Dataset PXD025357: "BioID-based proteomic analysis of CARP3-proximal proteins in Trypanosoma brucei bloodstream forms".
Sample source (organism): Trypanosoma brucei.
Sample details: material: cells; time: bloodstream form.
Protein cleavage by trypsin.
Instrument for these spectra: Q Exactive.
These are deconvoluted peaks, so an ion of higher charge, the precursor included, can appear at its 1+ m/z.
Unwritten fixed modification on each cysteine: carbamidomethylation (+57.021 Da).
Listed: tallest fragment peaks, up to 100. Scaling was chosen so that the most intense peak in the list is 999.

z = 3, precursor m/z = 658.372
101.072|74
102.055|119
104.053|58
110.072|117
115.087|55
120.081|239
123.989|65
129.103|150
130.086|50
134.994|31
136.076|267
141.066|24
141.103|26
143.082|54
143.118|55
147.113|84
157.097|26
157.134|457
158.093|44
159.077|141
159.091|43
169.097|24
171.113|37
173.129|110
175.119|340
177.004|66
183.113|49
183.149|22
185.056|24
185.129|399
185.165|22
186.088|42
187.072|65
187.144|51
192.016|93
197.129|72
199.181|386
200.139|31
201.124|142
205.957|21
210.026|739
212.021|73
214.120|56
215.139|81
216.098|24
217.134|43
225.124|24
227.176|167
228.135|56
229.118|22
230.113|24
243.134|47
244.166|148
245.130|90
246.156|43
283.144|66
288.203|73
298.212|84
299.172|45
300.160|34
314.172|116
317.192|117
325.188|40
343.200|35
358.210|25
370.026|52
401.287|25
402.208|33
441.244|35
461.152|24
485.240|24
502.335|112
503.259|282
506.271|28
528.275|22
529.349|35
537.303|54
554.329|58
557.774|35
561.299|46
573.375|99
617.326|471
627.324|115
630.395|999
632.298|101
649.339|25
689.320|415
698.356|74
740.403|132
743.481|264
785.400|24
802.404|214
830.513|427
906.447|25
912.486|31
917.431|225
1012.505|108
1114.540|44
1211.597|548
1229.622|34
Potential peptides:
1. IAASQGLSGTGSLSLGATLLR (99%)
PTMs: none | Chemical formula: C84H149N25O29 | Calculated monoisotopic mass: 1972.0953 Da | Matched intensity: 31% | Protein match: Aspartate aminotransferase (Tb10.70.3710, Q38BN3) | Protein positions: 94-114 | Taxon: Trypanosoma brucei | Neutral mass: 1972.094 Da | Residues whose order the peaks leave open: I1-A2, A3-S4, Q5-G6, L7-L13
Annotation: 101.072 Imm-Q; 157.134 a2; 158.093 y1-NH3; 175.119 y1; 185.129 b2; 216.098 GTG internal; 230.113 AAS internal; 288.203 y2; 299.172 QGL internal; 325.188 b4-H2O; 343.200 b4; 401.287 y3; 502.335 y4; 528.275 b6; 573.375 y5; 630.395 y6; 743.481 y7; 830.513 y8; 1012.505 b12-H2O